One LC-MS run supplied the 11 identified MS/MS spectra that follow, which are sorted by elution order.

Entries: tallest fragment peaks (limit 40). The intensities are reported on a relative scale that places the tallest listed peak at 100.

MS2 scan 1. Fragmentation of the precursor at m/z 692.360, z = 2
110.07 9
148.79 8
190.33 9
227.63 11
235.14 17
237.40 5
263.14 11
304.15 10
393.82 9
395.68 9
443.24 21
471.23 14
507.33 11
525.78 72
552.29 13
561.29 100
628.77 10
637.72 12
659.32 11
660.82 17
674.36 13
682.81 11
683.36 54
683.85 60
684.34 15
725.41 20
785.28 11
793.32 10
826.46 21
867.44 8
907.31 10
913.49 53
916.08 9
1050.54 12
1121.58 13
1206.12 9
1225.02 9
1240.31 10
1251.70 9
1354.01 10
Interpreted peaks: {"y10++": 561.29, "y9++": 525.78, "parent-NH3++": 683.85, "parent-H2O++": 683.36, "y8": 913.49, "a4": 443.24, "y7": 826.46, "y6": 725.41, "a2": 235.14, "b4": 471.23, "y10": 1121.58, "y10-H2O++": 552.29, "y9": 1050.54, "b6": 659.32, "b2": 263.14, "Imm-H": 110.07}
Ranked matches:
- YVAHSTHVTNVR (0.90)

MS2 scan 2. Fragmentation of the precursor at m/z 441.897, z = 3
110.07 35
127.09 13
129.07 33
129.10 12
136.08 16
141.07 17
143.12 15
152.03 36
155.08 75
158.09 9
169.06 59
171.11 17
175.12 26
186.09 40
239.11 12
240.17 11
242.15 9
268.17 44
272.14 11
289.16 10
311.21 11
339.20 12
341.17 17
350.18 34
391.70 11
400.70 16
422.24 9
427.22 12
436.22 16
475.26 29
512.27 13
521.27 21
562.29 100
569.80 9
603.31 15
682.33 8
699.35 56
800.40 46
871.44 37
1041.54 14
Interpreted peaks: {"y5": 562.29, "internal-PG": 155.08, "b2-NH3": 169.06, "y6": 699.35, "y7": 800.40, "internal-PGL": 268.17, "b2": 186.09, "y8": 871.44, "Imm-H": 110.07, "y6++": 350.18, "y4": 475.26, "y1": 175.12, "y10++": 521.27, "internal-GL": 171.11, "y6-H2O++": 341.17, "y7++": 400.70, "y8++": 436.22, "internal-GL-CO": 143.12, "y10": 1041.54, "internal-PG-CO": 127.09, "y10-H2O++": 512.27, "internal-PGLA": 339.20, "internal-TH": 239.11, "y8-H2O++": 427.22, "y2-NH3": 272.14, "y7-H2O++": 391.70, "y2": 289.16, "y11++": 569.80, "internal-GLA": 242.15, "a2": 158.09, "y6-NH3": 682.33}
Ranked matches:
- GQPGLATHSSVNR (0.99)

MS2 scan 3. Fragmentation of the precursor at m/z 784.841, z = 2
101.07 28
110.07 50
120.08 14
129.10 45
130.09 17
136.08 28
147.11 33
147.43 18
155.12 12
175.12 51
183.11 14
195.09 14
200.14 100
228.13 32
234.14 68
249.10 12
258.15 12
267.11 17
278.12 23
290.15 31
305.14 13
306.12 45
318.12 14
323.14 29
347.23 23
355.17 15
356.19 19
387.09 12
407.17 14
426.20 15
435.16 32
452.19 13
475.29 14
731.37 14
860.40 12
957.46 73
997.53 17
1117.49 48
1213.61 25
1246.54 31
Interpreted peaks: {"y8": 957.46, "y1": 175.12, "Imm-H": 110.07, "y9": 1117.49, "b3-NH3": 306.12, "b4-NH3": 435.16, "y2": 290.15, "y10": 1246.54, "b3": 323.14, "a1": 101.07, "internal-HE": 267.11, "internal-GH": 195.09, "y6": 731.37, "b3-H2O": 305.14, "b4": 452.19, "internal-HE-H2O": 249.10}
Ranked matches:
- QGHEC(cam)PEQALEDR (0.99)

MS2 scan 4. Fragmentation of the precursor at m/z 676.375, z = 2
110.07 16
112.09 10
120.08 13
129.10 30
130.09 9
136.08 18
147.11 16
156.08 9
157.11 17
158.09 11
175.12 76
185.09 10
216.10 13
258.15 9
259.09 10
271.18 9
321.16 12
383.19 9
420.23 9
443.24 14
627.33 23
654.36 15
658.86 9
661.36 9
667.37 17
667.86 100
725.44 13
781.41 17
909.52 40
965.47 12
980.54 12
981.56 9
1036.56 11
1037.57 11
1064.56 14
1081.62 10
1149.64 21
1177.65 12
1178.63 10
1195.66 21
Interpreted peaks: {"parent-NH3++": 667.86, "y1": 175.12, "y9": 909.52, "b6": 627.33, "a12": 1149.64, "y12": 1195.66, "parent-H2O++": 667.37, "y1-H2O": 157.11, "b8": 781.41, "b4": 443.24, "b11": 1064.56, "y7": 725.44, "internal-NT": 216.10, "b10": 965.47, "b12": 1177.65, "y10": 980.54, "a11 M+1": 1037.57, "a11": 1036.56, "y1-NH3": 158.09, "Imm-R-NH3": 112.09, "y12-NH3": 1178.63, "y11": 1081.62, "y2-NH3": 271.18}
Ranked matches:
- RNTAPSPGPSVIR (0.99)

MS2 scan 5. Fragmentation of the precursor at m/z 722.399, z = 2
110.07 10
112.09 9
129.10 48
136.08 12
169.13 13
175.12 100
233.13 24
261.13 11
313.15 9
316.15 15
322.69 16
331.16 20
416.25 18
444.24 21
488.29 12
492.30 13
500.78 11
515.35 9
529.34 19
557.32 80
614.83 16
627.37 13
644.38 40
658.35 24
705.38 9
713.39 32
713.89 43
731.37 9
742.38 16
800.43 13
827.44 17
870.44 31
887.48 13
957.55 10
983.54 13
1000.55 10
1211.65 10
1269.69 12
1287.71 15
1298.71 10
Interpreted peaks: {"y1": 175.12, "b5": 557.32, "parent-NH3++": 713.89, "y5": 644.38, "parent-H2O++": 713.39, "y7-NH3": 870.44, "y11++": 658.35, "b4": 444.24, "b3": 331.16, "a5": 529.34, "a4": 416.25, "y6-NH3": 742.38, "y10++": 614.83, "internal-SDL": 316.15, "y5-NH3": 627.37, "y7": 887.48, "b7": 800.43, "y8-NH3": 983.54, "b11": 1269.69, "y8++": 500.78, "y8": 1000.55, "y10-NH3": 1211.65, "b3-H2O": 313.15, "y4": 515.35, "Imm-R-NH3": 112.09}
Ranked matches:
- KSDLIQDEALRR (0.99)

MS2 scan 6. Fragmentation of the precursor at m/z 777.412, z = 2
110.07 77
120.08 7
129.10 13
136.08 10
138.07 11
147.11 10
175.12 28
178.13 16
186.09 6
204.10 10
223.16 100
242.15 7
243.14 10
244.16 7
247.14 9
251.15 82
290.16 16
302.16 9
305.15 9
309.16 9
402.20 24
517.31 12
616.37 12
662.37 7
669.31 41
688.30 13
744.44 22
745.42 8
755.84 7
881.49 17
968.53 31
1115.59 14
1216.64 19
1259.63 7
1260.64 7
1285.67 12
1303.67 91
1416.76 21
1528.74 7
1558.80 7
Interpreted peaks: {"a2": 223.16, "y11": 1303.67, "b2": 251.15, "Imm-H": 110.07, "y8": 968.53, "y1": 175.12, "y6": 744.44, "y12": 1416.76, "y10": 1216.64, "y7": 881.49, "y9": 1115.59, "y4": 517.31, "y11-H2O": 1285.67, "y5": 616.37, "Imm-F": 120.08, "b11-H2O": 1260.64}
Ranked matches:
- HLSTFSHQVLQTR (0.99)

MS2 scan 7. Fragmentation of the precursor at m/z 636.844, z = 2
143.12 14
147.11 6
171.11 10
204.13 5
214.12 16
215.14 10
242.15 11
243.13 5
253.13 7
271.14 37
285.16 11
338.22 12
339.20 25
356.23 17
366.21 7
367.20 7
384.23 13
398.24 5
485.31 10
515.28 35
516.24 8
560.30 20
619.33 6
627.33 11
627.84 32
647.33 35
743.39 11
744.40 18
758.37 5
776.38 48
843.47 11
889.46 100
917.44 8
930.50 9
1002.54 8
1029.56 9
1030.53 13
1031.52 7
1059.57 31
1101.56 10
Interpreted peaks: {"y9": 889.46, "y8": 776.38, "b3": 271.14, "y7": 647.33, "parent-H2O++": 627.84, "y11": 1059.57, "y6": 560.30, "a4": 356.23, "b2": 214.12, "internal-GI-CO": 143.12, "b4": 384.23, "internal-NGI": 285.16, "internal-GI": 171.11, "internal-LE-CO": 215.14, "y10": 1002.54, "b3-H2O": 253.13, "b4-H2O": 366.21, "b4-NH3": 367.20, "y1": 147.11, "y8-H2O": 758.37, "internal-LE": 243.13, "internal-NGIL": 398.24, "y2": 204.13}
Ranked matches:
- VNGILESPTGTGK (0.99)

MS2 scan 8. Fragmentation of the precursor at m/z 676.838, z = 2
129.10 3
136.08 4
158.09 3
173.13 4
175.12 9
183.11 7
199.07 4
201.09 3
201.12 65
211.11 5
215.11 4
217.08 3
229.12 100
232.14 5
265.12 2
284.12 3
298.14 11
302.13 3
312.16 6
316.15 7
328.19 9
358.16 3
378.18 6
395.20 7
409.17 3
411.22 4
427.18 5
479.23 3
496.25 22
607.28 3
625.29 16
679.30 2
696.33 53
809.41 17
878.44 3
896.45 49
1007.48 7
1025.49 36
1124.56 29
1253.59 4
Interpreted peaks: {"b2": 229.12, "a2": 201.12, "y6": 696.33, "y8": 896.45, "y9": 1025.49, "y10": 1124.56, "y4": 496.25, "y7": 809.41, "y5": 625.29, "internal-VES-H2O": 298.14, "b3": 328.19, "y1": 175.12, "internal-VES": 316.15, "y9-H2O": 1007.48, "y3": 395.20, "y3-NH3": 378.18, "b2-H2O": 211.11, "y2": 232.14, "Imm-Y": 136.08, "y2-NH3": 215.11, "y11": 1253.59, "internal-ES-H2O": 199.07, "y1-NH3": 158.09, "internal-AE": 201.09, "y4-NH3": 479.23, "internal-EVE": 358.16, "internal-AET": 302.13, "y5-H2O": 607.28, "y8-H2O": 878.44, "internal-AET-H2O": 284.12, "internal-ES": 217.08, "y6-NH3": 679.30, "internal-TY": 265.12}
Ranked matches:
- VEVESIAETYGR (0.99)

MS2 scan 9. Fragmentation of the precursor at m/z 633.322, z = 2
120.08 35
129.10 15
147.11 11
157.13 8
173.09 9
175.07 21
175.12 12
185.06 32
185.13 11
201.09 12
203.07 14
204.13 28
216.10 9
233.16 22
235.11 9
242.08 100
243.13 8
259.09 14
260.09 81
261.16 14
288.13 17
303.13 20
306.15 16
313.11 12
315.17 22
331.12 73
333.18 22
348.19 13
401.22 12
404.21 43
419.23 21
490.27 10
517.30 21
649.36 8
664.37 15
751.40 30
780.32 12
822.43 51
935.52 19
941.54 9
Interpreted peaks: {"b3-H2O": 242.08, "b3": 260.09, "b4": 331.12, "y8": 822.43, "y4": 404.21, "Imm-F": 120.08, "b2-H2O": 185.06, "y7": 751.40, "y2": 204.13, "y3": 333.18, "internal-FL-CO": 233.16, "y3-H2O": 315.17, "y5": 517.30, "a2": 175.07, "internal-IASF": 419.23, "a4": 303.13, "y9": 935.52, "internal-ASF-H2O": 288.13, "internal-ASF": 306.15, "y1-H2O": 129.10, "y6": 664.37, "b2": 203.07, "internal-FL": 261.16, "internal-SFL": 348.19, "internal-AE": 201.09, "b4-H2O": 313.11, "y1": 147.11, "internal-AI": 185.13, "internal-SGA": 216.10, "internal-AE-CO": 173.09, "internal-SF": 235.11, "internal-AI-CO": 157.13}
Ranked matches:
- DSGAIASFLAEGK (0.99)

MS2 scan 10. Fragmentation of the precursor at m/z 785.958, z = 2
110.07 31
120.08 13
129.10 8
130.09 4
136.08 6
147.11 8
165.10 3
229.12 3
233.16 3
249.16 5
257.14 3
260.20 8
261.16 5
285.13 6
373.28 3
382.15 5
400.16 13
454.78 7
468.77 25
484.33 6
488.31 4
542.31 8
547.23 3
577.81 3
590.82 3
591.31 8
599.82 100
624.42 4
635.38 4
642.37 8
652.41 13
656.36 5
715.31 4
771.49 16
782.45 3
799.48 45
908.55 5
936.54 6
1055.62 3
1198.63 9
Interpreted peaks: {"b10++": 599.82, "b7": 799.48, "Imm-H": 110.07, "b8++": 468.77, "a7": 771.49, "internal-HFD": 400.16, "Imm-F": 120.08, "b6": 652.41, "b10": 1198.63, "y2": 260.20, "y1-H2O": 129.10, "y11-H2O++": 642.37, "b10-NH3++": 591.31, "y1": 147.11, "b9++": 542.31, "b4": 484.33, "internal-FH": 285.13, "b8": 936.54, "a8": 908.55, "b11++": 656.36, "y1-NH3": 130.09, "y5": 635.38, "a6": 624.42, "y4": 488.31, "internal-FHFD": 547.23, "b7-NH3": 782.45, "y3": 373.28, "internal-FH-CO": 257.14, "internal-DI": 229.12, "b10-H2O++": 590.82}
Ranked matches:
- RLLTPAFHFDILK (0.99)

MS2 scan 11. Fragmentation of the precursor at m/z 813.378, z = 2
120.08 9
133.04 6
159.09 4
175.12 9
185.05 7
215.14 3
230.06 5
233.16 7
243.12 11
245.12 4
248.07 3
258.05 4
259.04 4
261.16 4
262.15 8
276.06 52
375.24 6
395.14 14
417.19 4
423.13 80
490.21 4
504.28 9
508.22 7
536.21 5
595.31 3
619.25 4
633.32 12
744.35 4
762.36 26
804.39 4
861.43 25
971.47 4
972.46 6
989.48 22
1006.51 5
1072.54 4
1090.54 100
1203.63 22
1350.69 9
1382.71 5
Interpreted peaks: {"y9": 1090.54, "b3": 423.13, "b2": 276.06, "y6": 762.36, "y7": 861.43, "y8": 989.48, "y10": 1203.63, "a3": 395.14, "y5": 633.32, "Imm-F": 120.08, "y4": 504.28, "y1": 175.12, "y11": 1350.69, "y2": 262.15, "a4": 508.22, "internal-FI-CO": 233.16, "y3": 375.24, "y8-NH3": 972.46, "a1": 133.04, "b4": 536.21, "y6-H2O": 744.35, "y2-NH3": 245.12, "y8-H2O": 971.47, "b2-H2O": 258.05, "b5-H2O": 619.25, "internal-FI": 261.16, "internal-IT": 215.14, "a2": 248.07}
Ranked matches:
- C(cam)DFITQVEEEISR (0.99)

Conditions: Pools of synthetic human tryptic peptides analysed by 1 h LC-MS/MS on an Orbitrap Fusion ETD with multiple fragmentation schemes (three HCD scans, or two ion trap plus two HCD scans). Sample conditions: run type: standard. Fragmentation | HCD. The sample consists of synthetic peptides.